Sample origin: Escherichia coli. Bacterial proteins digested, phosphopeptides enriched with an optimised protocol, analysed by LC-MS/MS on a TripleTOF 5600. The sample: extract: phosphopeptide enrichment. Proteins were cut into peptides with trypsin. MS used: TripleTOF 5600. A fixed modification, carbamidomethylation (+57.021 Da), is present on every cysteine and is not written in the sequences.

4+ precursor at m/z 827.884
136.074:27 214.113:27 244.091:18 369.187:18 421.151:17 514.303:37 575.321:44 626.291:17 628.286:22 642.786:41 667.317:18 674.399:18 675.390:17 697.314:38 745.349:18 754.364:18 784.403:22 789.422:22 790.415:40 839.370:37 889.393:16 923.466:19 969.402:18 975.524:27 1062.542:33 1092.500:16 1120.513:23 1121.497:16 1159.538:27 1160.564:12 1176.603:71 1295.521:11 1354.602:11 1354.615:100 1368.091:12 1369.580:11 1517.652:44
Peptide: HMVFHPNEQYAYCVNELNSSVDVWELK
Probability: 0.90
Elemental formula: C148H214N38O45S2
Theoretical neutral mass: 3307.5067 Da
Matched intensity: 36%
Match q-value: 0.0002
Taxon: Escherichia coli
Annotated peaks: 136.074 (imm(Y)), 575.321 (y4), 674.399 (y5), 789.422 (y6), 839.370 (b13(2+)), 975.524 (y8), 1062.542 (y9), 1120.513 (b9), 1176.603 (y10), 1354.602 (b11), 1517.652 (b12)